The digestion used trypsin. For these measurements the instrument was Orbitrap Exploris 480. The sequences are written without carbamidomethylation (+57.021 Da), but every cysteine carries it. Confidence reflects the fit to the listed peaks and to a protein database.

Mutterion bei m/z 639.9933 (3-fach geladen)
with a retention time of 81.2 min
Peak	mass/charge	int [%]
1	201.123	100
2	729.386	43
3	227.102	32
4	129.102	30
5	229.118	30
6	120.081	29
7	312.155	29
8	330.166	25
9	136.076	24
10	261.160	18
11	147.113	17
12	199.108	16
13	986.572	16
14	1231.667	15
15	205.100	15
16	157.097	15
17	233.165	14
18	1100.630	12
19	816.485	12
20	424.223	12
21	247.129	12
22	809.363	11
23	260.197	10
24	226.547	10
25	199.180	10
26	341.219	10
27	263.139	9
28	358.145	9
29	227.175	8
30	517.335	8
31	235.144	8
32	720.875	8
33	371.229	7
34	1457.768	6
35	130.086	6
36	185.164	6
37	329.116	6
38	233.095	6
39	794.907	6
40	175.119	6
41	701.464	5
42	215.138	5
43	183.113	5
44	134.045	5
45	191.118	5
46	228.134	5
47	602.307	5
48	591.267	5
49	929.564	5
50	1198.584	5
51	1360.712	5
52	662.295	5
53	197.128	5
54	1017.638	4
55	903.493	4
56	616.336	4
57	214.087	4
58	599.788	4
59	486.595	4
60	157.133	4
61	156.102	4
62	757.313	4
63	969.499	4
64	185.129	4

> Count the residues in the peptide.
Residues: 17.

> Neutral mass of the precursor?
It comes to 1916.958 Da, via (m/z − 1.00728) × 3.

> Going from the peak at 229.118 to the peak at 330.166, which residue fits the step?
For a gap of 101.048, the match is threonine (T), with residue mass 101.048.

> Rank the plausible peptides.
DITMPEMNGIDAIKEIK - 99%

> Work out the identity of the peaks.
y1 +K (147.113) | y2 +I (260.197) | y4 +KE (517.335) | y7 +DAI (816.485) | y8 +I (929.564) | y10 +NG (1100.630) | y11 +M (1231.667) | y11^2+ (616.336) | y12 +E (1360.712) | y13 +P (1457.768) | y13^2+ (729.386) | y14^2+ +M (794.907) | b2 +DI (229.118) | b3 +T (330.166) | y1-H2O (129.102) | y1-NH3 (130.086) | y3-H2O (371.229) | y13-NH3^2+ (720.875) | b3-H2O (312.155) | a2 (201.123) | int AI-CO (157.133) | int AI (185.129) | int IT-H2O (197.128) | int PE-CO (199.108) | int TM-CO (205.100) | int IT (215.138) | int PE (227.102) | int TM (233.095) | int MPE (358.145)